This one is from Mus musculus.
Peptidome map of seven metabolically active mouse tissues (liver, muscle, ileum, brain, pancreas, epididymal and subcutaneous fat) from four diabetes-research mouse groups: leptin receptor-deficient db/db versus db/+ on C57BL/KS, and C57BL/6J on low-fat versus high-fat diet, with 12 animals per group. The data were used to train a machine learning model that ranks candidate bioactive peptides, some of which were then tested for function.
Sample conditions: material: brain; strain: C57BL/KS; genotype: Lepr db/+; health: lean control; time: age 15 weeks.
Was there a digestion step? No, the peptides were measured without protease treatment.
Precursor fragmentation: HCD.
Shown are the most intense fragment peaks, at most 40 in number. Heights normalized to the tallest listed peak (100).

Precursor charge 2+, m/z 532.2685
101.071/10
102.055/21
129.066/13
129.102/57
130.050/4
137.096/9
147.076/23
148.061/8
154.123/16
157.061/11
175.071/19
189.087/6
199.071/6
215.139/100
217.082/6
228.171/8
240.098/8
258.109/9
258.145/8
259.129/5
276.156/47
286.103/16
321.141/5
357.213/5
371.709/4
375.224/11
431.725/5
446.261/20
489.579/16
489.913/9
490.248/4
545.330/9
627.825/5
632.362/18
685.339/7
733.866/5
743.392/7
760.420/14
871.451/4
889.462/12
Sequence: SSEQSVAVKE
Confidence: 99%
Modified residues: none; Share of listed intensity explained: 56%; Source protein: Brain acid soluble protein 1 (Basp1, Q91XV3); Taxon: Mus musculus
Assignments: 276.16 = y2 | 147.08 = a2 | 102.06 = immonium E | 446.26 = y4 | 175.07 = b2 | 632.36 = y6 | 286.10 = b3-H2O | 760.42 = y7 | 889.46 = y8 | 157.06 = b2-H2O | 375.22 = y3 | 101.07 = immonium Q | 258.11 = int(EQ) | 545.33 = y5 | 148.06 = y1 | 258.15 = y2-H2O | 240.10 = int(EQ-H2O) | 228.17 = int(VK) | 743.39 = y7-NH3 | 199.07 = int(SE-H2O) | 217.08 = int(SE) | 189.09 = int(SE-CO) | 357.21 = y3-H2O | 259.13 = y2-NH3 | 130.05 = y1-H2O | 871.45 = y8-H2O | 371.71 = y7-H2O 2+